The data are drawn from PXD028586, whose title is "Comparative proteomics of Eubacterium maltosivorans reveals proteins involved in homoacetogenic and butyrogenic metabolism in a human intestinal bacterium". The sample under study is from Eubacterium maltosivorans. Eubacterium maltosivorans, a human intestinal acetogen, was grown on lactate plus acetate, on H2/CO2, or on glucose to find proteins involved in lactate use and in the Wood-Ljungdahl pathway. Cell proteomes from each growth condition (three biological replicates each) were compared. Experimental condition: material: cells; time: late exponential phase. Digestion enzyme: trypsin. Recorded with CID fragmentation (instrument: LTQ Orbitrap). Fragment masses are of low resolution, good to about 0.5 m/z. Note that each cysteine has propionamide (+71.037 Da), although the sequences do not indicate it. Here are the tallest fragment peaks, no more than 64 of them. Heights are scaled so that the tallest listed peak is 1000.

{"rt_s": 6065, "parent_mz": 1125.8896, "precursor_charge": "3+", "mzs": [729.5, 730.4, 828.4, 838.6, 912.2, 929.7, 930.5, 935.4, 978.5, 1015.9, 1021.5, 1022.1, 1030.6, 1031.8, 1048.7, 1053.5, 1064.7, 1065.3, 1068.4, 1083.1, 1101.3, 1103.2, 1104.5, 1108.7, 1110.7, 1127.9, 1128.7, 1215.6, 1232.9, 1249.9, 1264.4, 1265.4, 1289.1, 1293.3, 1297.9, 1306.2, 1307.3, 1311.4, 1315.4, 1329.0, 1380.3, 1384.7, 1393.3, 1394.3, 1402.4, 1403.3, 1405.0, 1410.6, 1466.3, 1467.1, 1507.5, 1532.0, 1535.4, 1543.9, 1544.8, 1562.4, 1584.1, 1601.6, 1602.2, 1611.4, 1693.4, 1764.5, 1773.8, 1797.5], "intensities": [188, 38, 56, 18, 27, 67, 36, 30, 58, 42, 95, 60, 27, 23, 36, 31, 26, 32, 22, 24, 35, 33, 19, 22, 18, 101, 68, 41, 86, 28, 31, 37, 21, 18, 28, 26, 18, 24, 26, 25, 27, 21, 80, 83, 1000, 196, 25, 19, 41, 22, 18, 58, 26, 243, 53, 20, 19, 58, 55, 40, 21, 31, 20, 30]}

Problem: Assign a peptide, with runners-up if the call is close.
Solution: ALEMKPLETQENQVANWEYATTVPVKDDR
Certainty: 99%

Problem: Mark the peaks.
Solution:
ion	m/z
y24²⁺	1402.4
b27²⁺	1543.9
y6	729.5
y26³⁺	1021.5
y21²⁺	1232.9
y7	828.4
y25²⁺	1466.3
y6 iso1	730.4
y18²⁺	1053.5
y9	1030.6
b12	1384.7

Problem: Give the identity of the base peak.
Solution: At m/z 1402.4: y24²⁺, corresponding to the last 24 residues (PLETQENQVANWEYATTVPVKDDR), charge 2+.

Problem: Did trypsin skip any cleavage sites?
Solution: Count: 1. Location: after K26.

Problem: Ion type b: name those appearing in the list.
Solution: b12 and b27.